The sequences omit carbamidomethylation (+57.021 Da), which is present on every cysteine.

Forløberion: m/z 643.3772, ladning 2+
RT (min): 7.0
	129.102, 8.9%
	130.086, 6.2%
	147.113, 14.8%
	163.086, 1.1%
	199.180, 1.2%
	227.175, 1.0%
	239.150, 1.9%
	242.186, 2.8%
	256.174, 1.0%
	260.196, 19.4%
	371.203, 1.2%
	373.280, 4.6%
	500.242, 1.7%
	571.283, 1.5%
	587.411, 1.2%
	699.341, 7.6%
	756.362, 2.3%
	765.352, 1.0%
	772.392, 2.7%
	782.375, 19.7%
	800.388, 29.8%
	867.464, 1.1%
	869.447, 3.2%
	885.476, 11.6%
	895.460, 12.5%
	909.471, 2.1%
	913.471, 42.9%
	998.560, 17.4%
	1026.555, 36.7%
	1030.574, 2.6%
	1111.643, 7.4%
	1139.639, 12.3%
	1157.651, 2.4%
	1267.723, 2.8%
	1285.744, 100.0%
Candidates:
1) VRDEAQTLILK, probability 99%
Modified residues: none | Calculated mass: 1284.7402 Da | Intensity explained: 96% | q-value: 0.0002 | Stretches of unproven order: V1-R2
Assignments: {"129.102": "y1-H2O", "130.086": "y1-NH3", "147.113": "y1", "199.180": "internal-LI-CO", "227.175": "internal-LI", "239.150": "b2-NH3", "242.186": "y2-H2O", "256.174": "b2", "260.196": "y2", "371.203": "b3", "373.280": "y3", "500.242": "b4", "571.283": "b5", "587.411": "y5", "699.341": "b6", "772.392": "a7", "782.375": "b7-H2O", "800.388": "b7", "885.476": "a8", "895.460": "b8-H2O", "913.471": "b8", "998.560": "a9", "1026.555": "b9", "1030.574": "y9", "1111.643": "a10", "1139.639": "b10", "1285.744": "prec"}

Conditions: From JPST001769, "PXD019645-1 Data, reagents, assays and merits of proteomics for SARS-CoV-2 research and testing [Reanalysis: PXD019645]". Proteins were cut into peptides with trypsin. Analysis was carried out on Orbitrap Fusion Lumos.